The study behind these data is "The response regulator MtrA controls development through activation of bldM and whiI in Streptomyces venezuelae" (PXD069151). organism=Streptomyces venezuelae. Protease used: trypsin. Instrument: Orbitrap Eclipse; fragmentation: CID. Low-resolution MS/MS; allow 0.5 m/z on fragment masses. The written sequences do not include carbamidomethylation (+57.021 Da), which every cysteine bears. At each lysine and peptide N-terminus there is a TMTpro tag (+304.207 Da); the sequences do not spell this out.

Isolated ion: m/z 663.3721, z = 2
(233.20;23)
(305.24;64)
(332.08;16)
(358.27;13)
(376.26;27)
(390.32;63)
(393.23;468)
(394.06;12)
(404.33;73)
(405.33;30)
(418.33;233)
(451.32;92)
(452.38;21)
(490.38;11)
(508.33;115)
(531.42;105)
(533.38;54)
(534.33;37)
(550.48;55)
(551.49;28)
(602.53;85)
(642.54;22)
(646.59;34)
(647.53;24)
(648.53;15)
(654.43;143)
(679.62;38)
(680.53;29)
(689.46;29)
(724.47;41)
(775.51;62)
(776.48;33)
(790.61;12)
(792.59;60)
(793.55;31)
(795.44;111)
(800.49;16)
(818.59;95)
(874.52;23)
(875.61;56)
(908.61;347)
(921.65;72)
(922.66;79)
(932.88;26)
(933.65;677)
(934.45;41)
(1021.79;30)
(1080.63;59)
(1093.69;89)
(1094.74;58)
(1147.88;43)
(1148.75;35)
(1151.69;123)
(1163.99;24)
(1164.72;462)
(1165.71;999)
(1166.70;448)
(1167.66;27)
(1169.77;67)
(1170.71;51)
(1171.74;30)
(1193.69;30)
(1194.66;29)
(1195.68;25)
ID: LIASEDFAR
P(correct): 50%
Other candidates: IIASEDFAR, probability 50%
Mass alone cannot separate the I and L versions.
Measured neutral mass: 1324.730 Da
Assignments (first sequence):
* 393.23 = y3
* 508.33 = y4
* 724.47 = y6
* 795.44 = y7
* 908.61 = y8
* 418.33 = b1
* 531.42 = b2
* 602.53 = b3
* 689.46 = b4
* 818.59 = b5
* 933.65 = b6
* 1080.63 = b7
* 1151.69 = b8
* 376.26 = y3-NH3
* 490.38 = y4-H2O
* 800.49 = b5-H2O
* 390.32 = a1
* 654.43 = p-H2O++
* 394.06 = y3 M+1
* 934.45 = b6 M+1